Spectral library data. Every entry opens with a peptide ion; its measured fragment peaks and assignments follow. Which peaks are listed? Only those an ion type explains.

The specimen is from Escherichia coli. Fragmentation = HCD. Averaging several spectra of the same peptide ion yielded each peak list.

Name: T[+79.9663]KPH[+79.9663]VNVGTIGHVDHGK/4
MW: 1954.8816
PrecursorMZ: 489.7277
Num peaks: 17
186.124 286 y2-H2O
204.134 425 y2
212.139 293 b2-H3PO4
341.193 796 y3
346.677 319 y6^2
375.188 304 y7^2
431.729 183 y8^2
456.220 303 y4
501.759 152 y10-H2O^2
510.764 264 y10^2
555.287 460 y5
692.346 319 y6
731.357 186 y7-H2O
749.368 999 y7
862.453 266 y8
963.503 185 y9
1020.522 414 y10
Match confidence: probable
Could also be: TKPH[+79.9663]VNVGT[+79.9663]IGHVDHGK [outside chance]

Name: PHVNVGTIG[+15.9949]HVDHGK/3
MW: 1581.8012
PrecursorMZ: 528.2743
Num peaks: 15
110.072 878 Imm-H
129.102 474 y1-H2O
130.086 292 y1-NH3
147.113 403 y1
186.124 259 y2-H2O
204.134 272 y2
235.119 999 b2
341.192 505 y3
448.230 492 b4
604.320 261 b6
687.355 345 b7-H2O
705.367 299 b7
747.350 239 y7-H2O
765.363 961 y7
878.444 291 y8
Match confidence: secure

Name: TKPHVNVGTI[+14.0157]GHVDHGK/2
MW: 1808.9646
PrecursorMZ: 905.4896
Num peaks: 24
129.102 209 y1-H2O
204.134 70 y2
207.124 74 internal-PH-CO
235.119 809 internal-PH
334.187 176 internal-PHV
341.193 397 y3
448.229 115 internal-PHVN
456.219 168 y4
547.298 168 internal-PHVNV
555.288 96 y5
692.346 69 y6
742.391 141 y14^2
749.367 218 y7
781.912 259 y15-H2O^2
790.917 999 y15^2
896.483 111 prec-H2O^2
1016.525 75 y10-H2O
1034.536 390 y10
1133.605 128 y11
1247.648 439 y12
1346.717 278 y13
1469.784 110 b14
1483.775 77 y14
1580.830 85 y15
Match confidence: secure